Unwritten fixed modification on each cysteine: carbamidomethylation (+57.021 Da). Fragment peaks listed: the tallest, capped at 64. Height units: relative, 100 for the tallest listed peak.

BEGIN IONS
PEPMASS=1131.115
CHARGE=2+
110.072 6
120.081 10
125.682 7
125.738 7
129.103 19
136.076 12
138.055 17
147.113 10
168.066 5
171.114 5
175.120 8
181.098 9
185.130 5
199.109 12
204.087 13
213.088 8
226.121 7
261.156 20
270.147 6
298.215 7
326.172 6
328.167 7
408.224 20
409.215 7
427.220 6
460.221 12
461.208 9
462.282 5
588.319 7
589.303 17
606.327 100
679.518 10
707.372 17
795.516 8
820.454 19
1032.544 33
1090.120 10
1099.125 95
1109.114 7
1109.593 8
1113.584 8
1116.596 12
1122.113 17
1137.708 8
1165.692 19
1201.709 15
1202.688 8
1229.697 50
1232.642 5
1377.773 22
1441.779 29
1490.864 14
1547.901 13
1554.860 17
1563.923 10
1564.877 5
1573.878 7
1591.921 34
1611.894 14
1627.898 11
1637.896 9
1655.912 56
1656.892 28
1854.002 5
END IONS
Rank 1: LVALRLEM[Oxidation]SSLPDLTPTFNK [0.99]
PTMs: oxidation on M8
Monoisotopic mass: 2260.2137 Da
Matched intensity: 69%
Bonds covered: 10 of 19
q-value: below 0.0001
Species: Homo sapiens
Peak labels: {"120.081": "Imm-F", "129.103": "y1-18", "147.113": "y1", "171.114": "internal VA", "181.098": "internal TP-18", "185.130": "internal AL", "199.109": "internal TP", "213.088": "internal PD", "261.156": "y2", "326.172": "internal LPD", "408.224": "y3", "427.220": "internal PDLT", "460.221": "internal PTFN", "588.319": "y5-18", "589.303": "y5-17", "606.327": "y5", "707.372": "y6", "795.516": "b7", "820.454": "y7", "1032.544": "y9", "1099.125": "precursor-64(2+)", "1116.596": "b10", "1122.113": "precursor-18(2+)", "1165.692": "b11-64", "1229.697": "b11", "1232.642": "y11", "1377.773": "b13-64", "1441.779": "b13", "1490.864": "b14-64", "1554.860": "b14", "1637.896": "b15-18", "1655.912": "b15", "1854.002": "b17"}

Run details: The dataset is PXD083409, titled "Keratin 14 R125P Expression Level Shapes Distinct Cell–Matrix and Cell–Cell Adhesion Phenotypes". Organism(s): Homo sapiens. Conditions of this sample: material: integrin adhesion complexes from keratinocytes; time: 72 h culture; extract: DTBP-crosslinked integrin adhesion complex isolation, in-gel trypsin digestion. Digestion: trypsin. Spectrometer: Q Exactive HF.